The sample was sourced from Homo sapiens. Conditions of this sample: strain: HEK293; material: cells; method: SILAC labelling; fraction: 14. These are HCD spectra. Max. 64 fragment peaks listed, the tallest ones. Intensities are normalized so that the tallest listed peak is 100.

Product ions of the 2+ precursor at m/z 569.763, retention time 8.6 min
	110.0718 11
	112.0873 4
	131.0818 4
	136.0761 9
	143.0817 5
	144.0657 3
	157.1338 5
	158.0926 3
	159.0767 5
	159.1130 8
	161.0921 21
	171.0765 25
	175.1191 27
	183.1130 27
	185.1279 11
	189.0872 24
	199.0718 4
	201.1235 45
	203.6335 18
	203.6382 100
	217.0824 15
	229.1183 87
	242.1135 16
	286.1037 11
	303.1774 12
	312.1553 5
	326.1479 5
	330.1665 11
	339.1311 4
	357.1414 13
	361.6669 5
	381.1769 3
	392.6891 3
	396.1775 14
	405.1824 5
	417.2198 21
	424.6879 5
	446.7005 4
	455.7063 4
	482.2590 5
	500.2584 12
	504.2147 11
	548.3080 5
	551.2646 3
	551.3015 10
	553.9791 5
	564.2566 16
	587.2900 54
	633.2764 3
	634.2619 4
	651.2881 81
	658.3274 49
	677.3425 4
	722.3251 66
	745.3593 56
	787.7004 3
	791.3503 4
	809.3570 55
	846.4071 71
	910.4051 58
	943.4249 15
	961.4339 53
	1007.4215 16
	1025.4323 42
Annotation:
112.0873 → imm R-NH3
131.0818 → internal SA-CO
158.0926 → y1-NH3
159.0767 → internal SA
161.0921 → internal TS-CO
171.0765 → internal TS-H2O
175.1191 → y1
189.0872 → internal TS
199.0718 → internal DT-H2O
201.1235 → a2
217.0824 → internal DT
229.1183 → b2
303.1774 → y2
312.1553 → b3-H2O
326.1479 → y5++
330.1665 → b3
361.6669 → y6++
396.1775 → y7-H2O++
405.1824 → y7++
417.2198 → y3
446.7005 → y8-H2O++
455.7063 → y8++
500.2584 → y4-CH4SO
504.2147 → y9-H2O++
564.2566 → y4
587.2900 → y5-CH4SO
633.2764 → y5-H2O
634.2619 → y5-NH3
651.2881 → y5
658.3274 → y6-CH4SO
722.3251 → y6
745.3593 → y7-CH4SO
791.3503 → y7-H2O
809.3570 → y7
846.4071 → y8-CH4SO
910.4051 → y8
961.4339 → y9-CH4SO
1007.4215 → y9-H2O
1025.4323 → y9
First choice: IDTSASM(ox)NQR (confidence 0.99)
Modifications: oxidation on M7 | Calculated mass: 1137.5084 Da | Matched intensity: 77% | Precursor neutral mass: 1137.511 Da